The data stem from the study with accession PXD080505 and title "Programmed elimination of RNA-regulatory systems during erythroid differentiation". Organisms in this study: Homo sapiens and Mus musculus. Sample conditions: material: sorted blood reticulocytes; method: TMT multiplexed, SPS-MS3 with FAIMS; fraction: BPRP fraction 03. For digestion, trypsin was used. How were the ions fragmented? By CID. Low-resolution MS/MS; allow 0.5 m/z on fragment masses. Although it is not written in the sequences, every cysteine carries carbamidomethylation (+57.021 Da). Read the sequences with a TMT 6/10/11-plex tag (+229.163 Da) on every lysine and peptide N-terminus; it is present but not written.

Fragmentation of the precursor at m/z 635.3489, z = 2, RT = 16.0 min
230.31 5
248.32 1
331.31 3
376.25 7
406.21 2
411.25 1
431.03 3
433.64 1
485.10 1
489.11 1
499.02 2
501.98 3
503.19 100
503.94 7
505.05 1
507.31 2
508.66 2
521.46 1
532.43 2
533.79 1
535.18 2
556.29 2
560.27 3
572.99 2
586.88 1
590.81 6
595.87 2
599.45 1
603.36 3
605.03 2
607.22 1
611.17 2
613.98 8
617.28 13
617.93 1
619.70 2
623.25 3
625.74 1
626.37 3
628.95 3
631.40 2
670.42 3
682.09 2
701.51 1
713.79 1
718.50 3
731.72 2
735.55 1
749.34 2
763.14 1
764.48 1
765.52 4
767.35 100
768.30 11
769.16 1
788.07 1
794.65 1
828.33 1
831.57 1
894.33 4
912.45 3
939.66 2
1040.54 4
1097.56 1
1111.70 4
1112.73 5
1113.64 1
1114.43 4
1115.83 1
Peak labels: y1 +K 376.25; y2 +M 507.31; y3 +Y 670.42; y4 +P 767.35; b1 +T 331.31; b3 +GD 503.19; b6 +PYM 894.33; precursor-H2O++ 626.37; y4 13C 768.30
Best hit: TGDPYMK
Est. probability: 0.95
Modified residues: only the fixed ones | Calculated mass: 1268.6841 Da | Mass error: -0.6 ppm | Share of listed intensity explained: 61% | Cleavages seen: 5 of 6 | Precursor neutral mass: 1268.683 Da